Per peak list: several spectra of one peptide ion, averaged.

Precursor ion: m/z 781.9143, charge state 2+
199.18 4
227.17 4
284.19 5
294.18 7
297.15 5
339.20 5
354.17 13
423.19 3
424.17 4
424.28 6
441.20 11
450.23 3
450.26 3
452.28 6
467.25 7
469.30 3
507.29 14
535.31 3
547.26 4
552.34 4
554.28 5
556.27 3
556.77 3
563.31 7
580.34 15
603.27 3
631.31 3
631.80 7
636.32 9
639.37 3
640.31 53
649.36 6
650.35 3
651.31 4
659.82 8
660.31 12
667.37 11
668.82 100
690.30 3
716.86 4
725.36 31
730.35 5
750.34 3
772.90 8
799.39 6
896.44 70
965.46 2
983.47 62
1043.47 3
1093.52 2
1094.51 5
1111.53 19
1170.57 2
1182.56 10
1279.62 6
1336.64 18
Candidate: ILGPAQSPYEGGVFK
Posterior probability: 0.99
Formula: C73H111N17O21 | Matched intensity: 91% | Cleavages seen: 13 of 14 | Order taken from the database: F14-K15
Fragment assignments:
- a2, 199.18
- b2, 227.17
- b3, 284.19
- y2, 294.18
- int. PAQ, 297.15
- int. LGPA, 339.20
- int. GPAQ, 354.17
- a5, 424.28
- y4, 450.26
- b5, 452.28
- y5, 507.29
- y10-H2O²⁺, 547.26
- a6, 552.34
- y10²⁺, 556.27
- y10²⁺ isotope, 556.77
- b6-NH3, 563.31
- b6, 580.34
- int. PYEGGV, 603.27
- y12-H2O²⁺, 631.31
- y12-NH3²⁺, 631.80
- y6, 636.32
- a7, 639.37
- y12²⁺, 640.31
- b7-H2O, 649.36
- b7-NH3, 650.35
- y13-H2O²⁺, 659.82
- y13-NH3²⁺, 660.31
- b7, 667.37
- y13²⁺, 668.82
- y14-NH3²⁺, 716.86
- y14²⁺, 725.36
- precursor-H2O²⁺, 772.90
- y7, 799.39
- y8, 896.44
- y9-H2O, 965.46
- y9, 983.47
- y10-H2O, 1093.52
- y10-NH3, 1094.51
- y10, 1111.53
- b12, 1170.57
- y11, 1182.56
- y12, 1279.62
- y13, 1336.64

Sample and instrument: Taxonomy: Zea mays. Peptides were fragmented with CID.